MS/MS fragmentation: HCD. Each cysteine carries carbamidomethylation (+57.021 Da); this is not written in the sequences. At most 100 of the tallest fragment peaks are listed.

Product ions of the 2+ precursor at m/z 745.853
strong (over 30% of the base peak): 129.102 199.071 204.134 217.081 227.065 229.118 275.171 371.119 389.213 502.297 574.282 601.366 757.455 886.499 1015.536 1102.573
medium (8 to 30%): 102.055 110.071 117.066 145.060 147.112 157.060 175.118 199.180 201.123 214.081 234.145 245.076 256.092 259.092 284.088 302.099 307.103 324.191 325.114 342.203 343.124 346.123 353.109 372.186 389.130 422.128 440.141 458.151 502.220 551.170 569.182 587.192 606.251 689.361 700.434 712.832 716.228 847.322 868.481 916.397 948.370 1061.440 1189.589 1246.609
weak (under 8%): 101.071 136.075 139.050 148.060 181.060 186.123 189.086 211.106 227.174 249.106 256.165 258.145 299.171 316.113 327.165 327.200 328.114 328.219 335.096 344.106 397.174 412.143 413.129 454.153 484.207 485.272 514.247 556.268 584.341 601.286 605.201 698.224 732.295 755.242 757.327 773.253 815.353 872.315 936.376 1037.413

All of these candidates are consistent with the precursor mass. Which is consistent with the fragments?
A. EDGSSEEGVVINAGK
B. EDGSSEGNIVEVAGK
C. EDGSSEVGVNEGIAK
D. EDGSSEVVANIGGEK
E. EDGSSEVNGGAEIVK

Choice A, EDGSSEEGVVINAGK. The b and y ions that match come to 15 for A, 12 for B, 10 for C, 10 for D and 10 for E.

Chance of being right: 99%
What each peak is: 147.112 is y1 +K, 204.134 is y2 +G, 275.171 is y3 +A, 389.213 is y4 +N, 502.297 is y5 +I, 601.366 is y6 +V, 700.434 is y7 +V, 757.455 is y8 +G, 886.499 is y9 +E, 1015.536 is y10 +E, 1102.573 is y11 +S, 245.076 is b2 +ED, 302.099 is b3 +G, 389.130 is b4 +S, 605.201 is b6 +SE, 129.102 is y1-H2O, 186.123 is y2-H2O, 258.145 is y3-NH3, 372.186 is y4-NH3, 485.272 is y5-NH3, 584.341 is y6-NH3, 868.481 is y9-H2O, 227.065 is b2-H2O, 284.088 is b3-H2O, 371.119 is b4-H2O, 458.151 is b5-H2O, 587.192 is b6-H2O, 716.228 is b7-H2O, 773.253 is b8-H2O, 102.055 is a1, 217.081 is a2, 117.066 is internal-GS-CO, 145.060 is internal-GS, 256.165 is internal-GVV, 259.092 is internal-EE, 299.171 is internal-INA, 316.113 is internal-EEG, 327.200 is internal-VIN, 328.114 is internal-SEE-H2O, 346.123 is internal-SEE